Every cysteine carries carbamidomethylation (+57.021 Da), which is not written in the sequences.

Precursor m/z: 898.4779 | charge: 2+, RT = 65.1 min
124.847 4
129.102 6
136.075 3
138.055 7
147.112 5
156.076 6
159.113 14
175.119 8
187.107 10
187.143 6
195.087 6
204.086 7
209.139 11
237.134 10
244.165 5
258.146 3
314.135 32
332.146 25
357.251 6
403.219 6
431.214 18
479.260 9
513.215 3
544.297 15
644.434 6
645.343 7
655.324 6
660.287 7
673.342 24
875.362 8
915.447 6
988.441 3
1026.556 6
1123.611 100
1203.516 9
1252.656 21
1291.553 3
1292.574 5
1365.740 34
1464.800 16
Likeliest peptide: GHHVLEPPVITEQSPR, 0.90
Mods: none | Chemical formula: C79H126N24O24 | Calculated monoisotopic mass: 1794.9377 Da | Precursor error: +2.0 ppm | Bonds covered: 7 of 15 | Neutral mass: 1794.941 Da | Order taken from the database: G1-H2, P8-P15
Assignments:
  175.119 y1
  195.087 b2
  209.139 HV-CO internal
  237.134 HV internal
  314.135 b3-H2O
  332.146 b3
  403.219 a4
  431.214 b4
  479.260 HVLE internal
  544.297 b5
  645.343 a6
  655.324 b6-H2O
  673.342 b6
  1026.556 y9
  1123.611 y10
  1252.656 y11
  1365.740 y12
  1464.800 y13

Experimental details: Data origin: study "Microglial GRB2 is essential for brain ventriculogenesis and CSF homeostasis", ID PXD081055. The sample was taken from Mus musculus. Conditions of this sample: material: whole brain; genotype: wild type (Grb2 fl/fl control). Proteins were digested with trypsin. Fragment spectra were generated by HCD and measured on Q Exactive Plus.